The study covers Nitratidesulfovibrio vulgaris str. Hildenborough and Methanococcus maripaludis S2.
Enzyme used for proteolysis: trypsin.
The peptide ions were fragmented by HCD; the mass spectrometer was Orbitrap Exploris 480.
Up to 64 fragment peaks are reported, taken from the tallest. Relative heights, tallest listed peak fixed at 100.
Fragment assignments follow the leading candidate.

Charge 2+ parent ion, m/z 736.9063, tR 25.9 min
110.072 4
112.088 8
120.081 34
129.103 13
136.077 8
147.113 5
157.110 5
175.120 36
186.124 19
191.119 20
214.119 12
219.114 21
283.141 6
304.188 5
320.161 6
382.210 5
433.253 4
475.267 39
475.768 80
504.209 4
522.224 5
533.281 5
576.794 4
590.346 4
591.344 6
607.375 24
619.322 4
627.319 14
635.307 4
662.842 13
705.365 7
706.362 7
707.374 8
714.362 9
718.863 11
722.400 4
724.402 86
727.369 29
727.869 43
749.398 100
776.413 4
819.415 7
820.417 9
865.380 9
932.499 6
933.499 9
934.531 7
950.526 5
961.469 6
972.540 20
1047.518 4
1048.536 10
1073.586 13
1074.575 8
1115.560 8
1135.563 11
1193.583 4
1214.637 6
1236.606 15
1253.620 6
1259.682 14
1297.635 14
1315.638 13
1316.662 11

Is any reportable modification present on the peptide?
None to report.

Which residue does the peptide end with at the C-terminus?
Arginine, i.e. R.

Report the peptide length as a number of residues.
Residue count: 12.

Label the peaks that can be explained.
175.12 is y1, 749.40 is y6, 961.47 is y8, 1074.58 is y9, 1316.66 is y11, 724.40 is b6, 934.53 is b8, 157.11 is y1-H2O, 522.22 is y4-NH3, 635.31 is y5-NH3, 382.21 is b3-NH3, 707.37 is b6-NH3, 112.09 is imm R-NH3, 136.08 is imm Y

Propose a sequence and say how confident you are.
REILPDPLYNSR
Probability correct: 0.90
Not ruled out: none

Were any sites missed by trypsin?
1, namely after R1.

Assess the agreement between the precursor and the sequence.
Calculated m/z: 736.8964; error: +13.4 ppm.

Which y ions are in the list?
y1, y6, y8, y9 and y11.